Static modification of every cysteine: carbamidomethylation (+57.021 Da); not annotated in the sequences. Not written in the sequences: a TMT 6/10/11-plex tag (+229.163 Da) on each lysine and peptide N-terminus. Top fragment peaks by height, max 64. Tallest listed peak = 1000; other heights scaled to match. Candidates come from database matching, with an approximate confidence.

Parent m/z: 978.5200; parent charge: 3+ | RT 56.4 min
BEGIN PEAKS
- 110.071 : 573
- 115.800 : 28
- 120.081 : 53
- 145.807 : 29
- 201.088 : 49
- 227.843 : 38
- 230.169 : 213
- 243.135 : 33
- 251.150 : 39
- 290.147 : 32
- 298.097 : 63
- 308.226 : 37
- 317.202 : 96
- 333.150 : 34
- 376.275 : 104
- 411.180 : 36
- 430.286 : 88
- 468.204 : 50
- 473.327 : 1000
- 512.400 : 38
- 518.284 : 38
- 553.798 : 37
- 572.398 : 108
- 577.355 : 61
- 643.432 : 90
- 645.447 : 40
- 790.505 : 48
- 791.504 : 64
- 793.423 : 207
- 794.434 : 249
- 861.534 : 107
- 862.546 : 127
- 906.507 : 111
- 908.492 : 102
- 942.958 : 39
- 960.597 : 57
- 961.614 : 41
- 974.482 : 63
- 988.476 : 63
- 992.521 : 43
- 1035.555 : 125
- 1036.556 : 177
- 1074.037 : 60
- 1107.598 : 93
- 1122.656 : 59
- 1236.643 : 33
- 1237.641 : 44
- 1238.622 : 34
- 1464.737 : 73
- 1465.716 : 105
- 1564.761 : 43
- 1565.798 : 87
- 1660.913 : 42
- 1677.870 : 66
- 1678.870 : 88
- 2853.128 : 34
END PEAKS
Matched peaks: 110.071 is Imm-H, 120.081 is Imm-F, 201.088 is int. EA, 230.169 is cleaved tag, 243.135 is int. LE, 251.150 is int. LH, 290.147 is int. AFA, 298.097 is int. HC, 317.202 is b1+, 376.275 is y1+, 411.180 is int. LHC, 430.286 is b2+, 468.204 is int. HCVA, 473.327 is y2+, 572.398 is y3+, 577.355 is b3+, 643.432 is y4+, 790.505 is y5+, 793.423 is b5+, 861.534 is y6+, 906.507 is b6+, 960.597 is y7+, 1035.555 is b7+
Leading candidate: SLFTDLEAENDVLHCVAFAVPK
Posterior probability: 0.99
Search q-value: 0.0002 | Organism: Homo sapiens | Neutral mass: 2932.538 Da

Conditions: Sample source (organism): Homo sapiens. The sample: material: vitreous humor. The protease here was trypsin. The instrument was Orbitrap Exploris 480, and the fragmentation method was HCD.